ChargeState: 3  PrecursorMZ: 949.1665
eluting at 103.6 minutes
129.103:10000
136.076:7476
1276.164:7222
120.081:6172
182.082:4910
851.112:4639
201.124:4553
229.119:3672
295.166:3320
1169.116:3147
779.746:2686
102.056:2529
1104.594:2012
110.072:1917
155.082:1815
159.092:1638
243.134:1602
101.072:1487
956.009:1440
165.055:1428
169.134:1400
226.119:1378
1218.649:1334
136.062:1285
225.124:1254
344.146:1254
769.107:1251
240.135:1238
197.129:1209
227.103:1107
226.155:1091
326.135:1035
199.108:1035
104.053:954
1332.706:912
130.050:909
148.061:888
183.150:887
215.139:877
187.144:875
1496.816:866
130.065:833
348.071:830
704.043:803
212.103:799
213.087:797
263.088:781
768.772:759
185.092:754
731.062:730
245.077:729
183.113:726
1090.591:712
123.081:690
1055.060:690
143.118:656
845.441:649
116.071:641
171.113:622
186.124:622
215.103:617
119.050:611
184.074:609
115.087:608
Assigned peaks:
* 182.082 = y1 +Y
* 295.166 = y2 +L
* 130.050 = b1 +(+42.01)-S
* 243.134 = b2 +I
* 1496.816 = b12
* 956.009 = b16++
* 1055.060 = b18++ +PT
* 1104.594 = b19++ +V
* 1169.116 = b20++ +E
* 1218.649 = b21++ +V
* 1276.164 = b22++ +D
* 1332.706 = b23++ +L
* 225.124 = b2-H2O
* 102.056 = a1
* 215.139 = a2
* 326.135 = int. EVD-H2O
* 344.146 = int. EVD
* 136.076 = Y immonium
* 159.092 = W immonium
Call: (+42.01)-SIEKIWAREILDSRGNPTVEVDLY (prob. 0.90)
Mods: acetylation on the N-terminus | Theoretical neutral mass: 2844.4658 Da | Error: +4.2 ppm | Intensity explained: 39% | Backbone bonds with an ion: 10 of 23 | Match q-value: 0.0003 | Source protein: Gamma-enolase (Eno2, P17183) | Position in protein: 2-25 | Species: Mus musculus | Neutral mass: 2844.478 Da

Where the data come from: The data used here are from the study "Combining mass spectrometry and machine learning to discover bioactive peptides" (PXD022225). The sample was obtained from Mus musculus. Peptidome map of seven metabolically active mouse tissues (liver, muscle, ileum, brain, pancreas, epididymal and subcutaneous fat) from four diabetes-research mouse groups: leptin receptor-deficient db/db versus db/+ on C57BL/KS, and C57BL/6J on low-fat versus high-fat diet, with 12 animals per group. The data were used to train a machine learning model that ranks candidate bioactive peptides, some of which were then tested for function. Sample details: material: brain; strain: C57BL/KS; genotype: Lepr db/+; health: lean control; time: age 15 weeks. The peptides under study were measured in the absence of a protease digestion step. How were the ions fragmented? By HCD.